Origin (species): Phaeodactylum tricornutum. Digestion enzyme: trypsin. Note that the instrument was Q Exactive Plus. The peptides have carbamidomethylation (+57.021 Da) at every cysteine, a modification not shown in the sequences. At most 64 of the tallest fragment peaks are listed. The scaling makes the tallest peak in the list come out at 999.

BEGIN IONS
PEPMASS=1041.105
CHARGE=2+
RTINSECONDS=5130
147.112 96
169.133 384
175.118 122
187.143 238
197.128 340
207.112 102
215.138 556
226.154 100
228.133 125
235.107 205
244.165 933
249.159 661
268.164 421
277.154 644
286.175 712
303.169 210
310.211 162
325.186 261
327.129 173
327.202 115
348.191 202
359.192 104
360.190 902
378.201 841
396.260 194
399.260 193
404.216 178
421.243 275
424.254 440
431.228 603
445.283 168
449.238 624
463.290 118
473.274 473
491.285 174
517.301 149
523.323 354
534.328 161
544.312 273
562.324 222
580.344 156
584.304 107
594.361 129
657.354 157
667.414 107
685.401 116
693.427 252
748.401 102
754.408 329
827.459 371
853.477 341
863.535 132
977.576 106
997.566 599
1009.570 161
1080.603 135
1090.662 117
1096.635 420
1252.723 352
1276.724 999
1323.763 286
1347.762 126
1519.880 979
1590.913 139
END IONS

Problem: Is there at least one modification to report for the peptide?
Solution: No, none.

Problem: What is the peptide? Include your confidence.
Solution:
1) YITLAPVAGVVGLGLNLADPK, near certain, 99%

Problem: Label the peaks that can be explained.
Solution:
y1	147.112
int. PV-CO	169.133
int. IT-CO	187.143
int. PV	197.128
int. IT	215.138
y2-H2O	226.154
int. LN	228.133
y2	244.165
a2	249.159
int. APV	268.164
b2	277.154
int. TLA	286.175
int. PVAG	325.186
int. VAGV	327.202
y3	359.192
b3-H2O	360.190
b3	378.201
int. ITLA	399.260
int. PVAGV	424.254
a4	463.290
b4-H2O	473.274
b4	491.285
int. PVAGVV	523.323
a5	534.328
b5-H2O	544.312
b5	562.324
y6	657.354
y8	827.459
y10	997.566
y11	1096.635
y13	1252.723
y14	1323.763
y16	1519.880
y17	1590.913

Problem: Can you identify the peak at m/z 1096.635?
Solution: The peak at m/z 1096.635 belongs to y11, i.e. the last 11 residues (VGLGLNLADPK), charge 1+.

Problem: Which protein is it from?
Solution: Acyl-CoA dehydrogenase/oxidase N-terminal domain-containing protein (PTTT1_LOCUS48436, A0A8J9SFM7), residues 222 to 242.

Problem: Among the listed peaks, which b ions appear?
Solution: b2, b3, b4 and b5.

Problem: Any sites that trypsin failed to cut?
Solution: There are none.